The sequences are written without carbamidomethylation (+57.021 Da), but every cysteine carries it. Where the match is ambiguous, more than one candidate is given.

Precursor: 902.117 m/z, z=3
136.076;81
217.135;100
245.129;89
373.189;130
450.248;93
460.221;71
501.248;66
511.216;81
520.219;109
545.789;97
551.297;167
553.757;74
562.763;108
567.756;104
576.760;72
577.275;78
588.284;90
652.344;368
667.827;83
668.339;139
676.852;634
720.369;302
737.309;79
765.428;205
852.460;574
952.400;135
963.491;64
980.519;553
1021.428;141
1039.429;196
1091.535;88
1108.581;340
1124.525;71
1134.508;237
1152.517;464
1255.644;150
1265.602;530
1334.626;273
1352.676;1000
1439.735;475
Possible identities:
1. YYLHCSQSLISPFQQSLTTFQR - 99%
Modified residues: only the fixed ones
Formula: C122H182N32O36S
Calculated monoisotopic mass: 2703.3115 Da
Bonds covered: 15 of 21
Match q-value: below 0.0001
Precursor neutral mass: 2703.329 Da
Order not fixed by the main ion series: Y1-H4, S6-Q7, F20-R22
Annotation:
  136.076 imm(Y)
  217.135 PF-CO internal
  245.129 PF internal
  373.189 PFQ internal
  450.248 y3
  460.221 SPFQ internal
  501.248 PFQQ internal
  511.216 b8-H2O^2+
  520.219 b8^2+
  545.789 y9-H2O^2+
  551.297 y4
  567.756 b9-H2O^2+
  576.760 b9^2+
  577.275 b4
  652.344 y5
  668.339 y11-NH3^2+
  676.852 y11^2+
  720.369 y12^2+
  737.309 b5
  765.428 y6
  852.460 y7
  952.400 b7
  963.491 y8-NH3
  980.519 y8
  1021.428 b8-H2O
  1039.429 b8
  1108.581 y9
  1124.525 a9
  1134.508 b9-H2O
  1152.517 b9
  1255.644 y10
  1265.602 b10
  1334.626 b11-H2O
  1439.735 y12

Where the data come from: Sample source (organism): Mus musculus. Sample conditions: strain: MIN6; material: small extracellular vesicles from beta cells. Peptides were generated by digestion with trypsin. Instrument: Orbitrap Fusion Lumos; fragmentation: HCD.